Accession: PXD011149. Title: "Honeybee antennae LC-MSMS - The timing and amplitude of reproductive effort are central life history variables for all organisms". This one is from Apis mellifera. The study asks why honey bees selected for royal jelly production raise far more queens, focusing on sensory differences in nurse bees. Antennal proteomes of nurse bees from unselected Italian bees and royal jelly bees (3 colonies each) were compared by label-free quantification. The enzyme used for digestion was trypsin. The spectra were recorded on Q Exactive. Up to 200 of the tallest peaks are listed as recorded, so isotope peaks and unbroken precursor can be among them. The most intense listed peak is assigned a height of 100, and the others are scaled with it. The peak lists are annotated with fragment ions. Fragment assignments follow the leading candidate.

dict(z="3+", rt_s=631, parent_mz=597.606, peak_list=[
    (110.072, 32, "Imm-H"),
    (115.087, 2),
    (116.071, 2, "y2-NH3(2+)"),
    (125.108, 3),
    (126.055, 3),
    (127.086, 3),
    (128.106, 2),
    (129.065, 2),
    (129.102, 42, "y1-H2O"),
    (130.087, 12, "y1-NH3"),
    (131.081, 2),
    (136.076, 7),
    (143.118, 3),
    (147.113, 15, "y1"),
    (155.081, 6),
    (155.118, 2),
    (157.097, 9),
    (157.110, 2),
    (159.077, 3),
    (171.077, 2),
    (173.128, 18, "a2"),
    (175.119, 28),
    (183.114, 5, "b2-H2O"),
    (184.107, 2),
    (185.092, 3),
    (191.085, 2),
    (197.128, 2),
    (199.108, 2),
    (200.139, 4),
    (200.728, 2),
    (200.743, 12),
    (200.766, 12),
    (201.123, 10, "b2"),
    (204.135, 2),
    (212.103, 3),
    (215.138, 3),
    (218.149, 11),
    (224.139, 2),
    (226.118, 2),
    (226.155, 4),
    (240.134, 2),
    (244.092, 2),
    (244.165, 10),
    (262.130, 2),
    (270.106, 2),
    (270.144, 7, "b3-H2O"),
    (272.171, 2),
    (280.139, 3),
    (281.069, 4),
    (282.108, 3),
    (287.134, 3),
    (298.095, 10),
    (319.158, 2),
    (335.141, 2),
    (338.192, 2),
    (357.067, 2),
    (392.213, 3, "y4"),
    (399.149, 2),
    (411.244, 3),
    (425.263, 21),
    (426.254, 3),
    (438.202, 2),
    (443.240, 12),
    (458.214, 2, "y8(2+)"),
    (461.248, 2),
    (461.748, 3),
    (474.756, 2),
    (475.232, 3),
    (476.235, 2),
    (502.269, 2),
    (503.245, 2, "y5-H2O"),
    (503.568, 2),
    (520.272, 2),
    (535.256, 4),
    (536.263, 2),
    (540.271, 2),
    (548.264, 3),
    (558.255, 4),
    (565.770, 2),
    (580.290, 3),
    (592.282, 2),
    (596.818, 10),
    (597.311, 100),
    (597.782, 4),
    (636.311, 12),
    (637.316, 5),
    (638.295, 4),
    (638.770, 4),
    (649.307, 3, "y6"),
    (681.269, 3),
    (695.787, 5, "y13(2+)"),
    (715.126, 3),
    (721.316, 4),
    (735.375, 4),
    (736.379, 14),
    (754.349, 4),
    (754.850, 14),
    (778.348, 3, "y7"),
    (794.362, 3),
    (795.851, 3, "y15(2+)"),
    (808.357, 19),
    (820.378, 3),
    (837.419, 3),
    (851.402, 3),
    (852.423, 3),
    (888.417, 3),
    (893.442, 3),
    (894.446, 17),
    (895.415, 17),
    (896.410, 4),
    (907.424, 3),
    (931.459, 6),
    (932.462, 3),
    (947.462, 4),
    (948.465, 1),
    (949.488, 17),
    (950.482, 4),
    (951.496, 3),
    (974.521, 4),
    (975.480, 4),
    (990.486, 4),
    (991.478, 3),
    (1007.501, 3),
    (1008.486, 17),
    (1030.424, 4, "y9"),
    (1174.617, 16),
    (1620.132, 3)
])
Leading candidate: LSSLDGSTDHEQESGTK 0.98
Mods: none; Elemental formula: C71H115N21O33; Monoisotopic mass: 1789.7966 Da; Intensity explained: 21%; Backbone bonds with an ion: 8 of 16; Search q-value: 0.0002; Protein's organism: Apis mellifera